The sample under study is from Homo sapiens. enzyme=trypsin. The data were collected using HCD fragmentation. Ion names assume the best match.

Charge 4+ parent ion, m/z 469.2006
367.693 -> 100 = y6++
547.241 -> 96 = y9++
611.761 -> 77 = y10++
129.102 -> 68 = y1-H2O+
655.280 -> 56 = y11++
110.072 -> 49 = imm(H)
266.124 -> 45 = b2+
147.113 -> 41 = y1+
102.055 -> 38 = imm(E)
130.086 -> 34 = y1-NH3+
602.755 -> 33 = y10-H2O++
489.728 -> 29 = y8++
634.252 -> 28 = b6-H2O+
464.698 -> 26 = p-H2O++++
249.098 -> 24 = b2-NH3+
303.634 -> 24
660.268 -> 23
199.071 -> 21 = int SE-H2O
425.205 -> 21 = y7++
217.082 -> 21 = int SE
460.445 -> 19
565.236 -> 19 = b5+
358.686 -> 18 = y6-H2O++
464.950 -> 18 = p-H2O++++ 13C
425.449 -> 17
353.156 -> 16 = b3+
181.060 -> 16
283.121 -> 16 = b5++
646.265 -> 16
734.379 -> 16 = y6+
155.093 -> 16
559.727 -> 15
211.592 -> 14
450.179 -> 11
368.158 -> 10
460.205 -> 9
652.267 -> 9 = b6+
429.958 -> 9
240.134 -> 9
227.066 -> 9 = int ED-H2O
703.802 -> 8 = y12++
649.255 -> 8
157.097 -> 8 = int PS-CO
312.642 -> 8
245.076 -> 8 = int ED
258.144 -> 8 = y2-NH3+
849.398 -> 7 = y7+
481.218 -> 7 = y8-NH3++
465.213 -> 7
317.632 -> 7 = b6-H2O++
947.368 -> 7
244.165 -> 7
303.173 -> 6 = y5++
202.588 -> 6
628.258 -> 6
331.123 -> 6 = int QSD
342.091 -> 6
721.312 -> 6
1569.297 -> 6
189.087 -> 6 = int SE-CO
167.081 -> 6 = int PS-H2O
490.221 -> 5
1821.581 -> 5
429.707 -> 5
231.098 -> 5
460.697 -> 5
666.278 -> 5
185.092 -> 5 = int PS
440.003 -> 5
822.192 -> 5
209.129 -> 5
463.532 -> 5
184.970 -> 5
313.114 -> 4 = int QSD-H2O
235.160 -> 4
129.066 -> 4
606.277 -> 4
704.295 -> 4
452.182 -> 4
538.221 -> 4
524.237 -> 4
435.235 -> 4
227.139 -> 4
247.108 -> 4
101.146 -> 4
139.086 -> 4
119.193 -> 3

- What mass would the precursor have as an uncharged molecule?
  A neutral mass of 1872.773 Da follows from (m/z − 1.00728) × 4.

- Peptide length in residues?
  The peptide is 16 residues long.

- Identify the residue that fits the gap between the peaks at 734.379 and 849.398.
  A difference of 115.019 is observed; it matches aspartate (D), residue mass 115.027.

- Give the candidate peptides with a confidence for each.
  HQSDPSEDEDERSSQK
Conf.: 0.99
Could also be: -

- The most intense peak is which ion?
  Ion: y6++. m/z: 367.693. Corresponds to the last 6 residues (ERSSQK), charge 2+.

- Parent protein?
  Serine/threonine-protein kinase Sgk3 (SGK3, Q96BR1), residues 124 to 139.

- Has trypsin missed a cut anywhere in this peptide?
  Missed cleavage count: 1; located after R12.

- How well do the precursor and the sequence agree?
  +0.6 ppm, based on a calculated m/z of 469.2003.